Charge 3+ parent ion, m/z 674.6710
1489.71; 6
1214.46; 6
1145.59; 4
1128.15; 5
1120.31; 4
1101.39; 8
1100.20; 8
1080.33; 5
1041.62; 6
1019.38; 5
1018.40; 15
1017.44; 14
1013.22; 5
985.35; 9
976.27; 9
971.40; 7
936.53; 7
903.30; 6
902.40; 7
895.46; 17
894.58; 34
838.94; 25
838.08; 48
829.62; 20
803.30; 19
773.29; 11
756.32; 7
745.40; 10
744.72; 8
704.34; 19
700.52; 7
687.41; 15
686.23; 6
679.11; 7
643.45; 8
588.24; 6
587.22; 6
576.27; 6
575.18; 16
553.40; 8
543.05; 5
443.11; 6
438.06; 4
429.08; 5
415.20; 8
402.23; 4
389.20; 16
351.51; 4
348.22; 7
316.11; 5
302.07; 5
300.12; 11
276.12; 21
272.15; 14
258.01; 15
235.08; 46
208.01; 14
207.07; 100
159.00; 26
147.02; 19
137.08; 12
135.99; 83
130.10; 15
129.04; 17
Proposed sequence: AYLWDNNKDVVEWLEK (high, 99%)
Modified residues: none
Formula: C94H136N22O28
Theoretical neutral mass: 2020.9894 Da
Precursor error: +0.9 ppm
Matched intensity: 63%
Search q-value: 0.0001
Order not fixed by the main ion series: none
Peak annotations:
1489.71; 6 (unassigned)
1214.46; 6 (unassigned)
1145.59; 4 (y9)
1128.15; 5 (unassigned)
1120.31; 4 (b9)
1101.39; 8 (unassigned)
1100.20; 8 (unassigned)
1080.33; 5 (unassigned)
1041.62; 6 (unassigned)
1019.38; 5 (unassigned)
1018.40; 15 (unassigned)
1017.44; 14 (y8)
1013.22; 5 (unassigned)
985.35; 9 (unassigned)
976.27; 9 (y15^2)
971.40; 7 (unassigned)
936.53; 7 (unassigned)
903.30; 6 (unassigned)
902.40; 7 (y7)
895.46; 17 (unassigned)
894.58; 34 (y14^2)
838.94; 25 (unassigned)
838.08; 48 (y13^2)
829.62; 20 (unassigned)
803.30; 19 (y6)
773.29; 11 (unassigned)
756.32; 7 (unassigned)
745.40; 10 (unassigned)
744.72; 8 (y12^2)
704.34; 19 (y5)
700.52; 7 (unassigned)
687.41; 15 (y11^2)
686.23; 6 (y5-H2O)
679.11; 7 (unassigned)
643.45; 8 (unassigned)
588.24; 6 (unassigned)
587.22; 6 (unassigned)
576.27; 6 (y4+i)
575.18; 16 (y4)
553.40; 8 (unassigned)
543.05; 5 (unassigned)
443.11; 6 (unassigned)
438.06; 4 (unassigned)
429.08; 5 (unassigned)
415.20; 8 (unassigned)
402.23; 4 (y6^2)
389.20; 16 (y3)
351.51; 4 (unassigned)
348.22; 7 (b3)
316.11; 5 (unassigned)
302.07; 5 (unassigned)
300.12; 11 (unassigned)
276.12; 21 (y2)
272.15; 14 (unassigned)
258.01; 15 (y2-H2O)
235.08; 46 (b2)
208.01; 14 (unassigned)
207.07; 100 (a2)
159.00; 26 (immonium W)
147.02; 19 (y1)
137.08; 12 (unassigned)
135.99; 83 (immonium Y)
130.10; 15 (unassigned)
129.04; 17 (y1-H2O)

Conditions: This sample is of Xenopus laevis origin. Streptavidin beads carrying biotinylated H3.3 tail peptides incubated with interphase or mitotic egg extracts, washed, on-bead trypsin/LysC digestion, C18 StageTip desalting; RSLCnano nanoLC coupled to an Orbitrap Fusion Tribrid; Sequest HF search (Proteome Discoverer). Recorded for this sample: material: egg extract; extract: biotinylated H3.3 N-terminal tail peptide pull-down, streptavidin beads. Digest: trypsin. The spectra were recorded with HCD fragmentation. Fragment tolerance: 0.5 m/z.